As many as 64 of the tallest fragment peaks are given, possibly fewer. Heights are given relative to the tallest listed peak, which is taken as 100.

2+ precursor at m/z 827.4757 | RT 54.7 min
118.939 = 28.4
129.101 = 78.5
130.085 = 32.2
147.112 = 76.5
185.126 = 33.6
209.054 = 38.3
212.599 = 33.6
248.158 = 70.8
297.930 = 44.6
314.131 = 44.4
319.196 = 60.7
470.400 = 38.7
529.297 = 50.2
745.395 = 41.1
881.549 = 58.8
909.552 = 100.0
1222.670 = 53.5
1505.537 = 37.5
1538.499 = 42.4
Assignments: y1+ +K (147.112), y2+ +T (248.158), y3+ +A (319.196), y7+ (745.395), b9+ (909.552), b12+ +PSE (1222.670), y1-H2O+ (129.101), y1-NH3+ (130.085), a9+ (881.549), internal LA (185.126), internal PSE (314.131)
Top hit: GRVPLTVSVPSELATK (probable, 90%)
PTMs: none | Elemental formula: C73H128N20O23 | Cleavages seen: 5 of 15 | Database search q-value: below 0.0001 | Observed mass: 1652.937 Da

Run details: The sample under study is from Nitrospira moscoviensis. Experimental condition: run type: fraction series; strain: M-1; genome: NZ_CP011801.1; material: cells; medium: NOB mineral salts medium with nitrite; setting: membrane bioreactor, steady state; extract: soluble protein fraction, high pH reversed-phase fractionated; fraction: high pH fraction 6. Proteolysis: trypsin. Mass spectrometer: Q Exactive.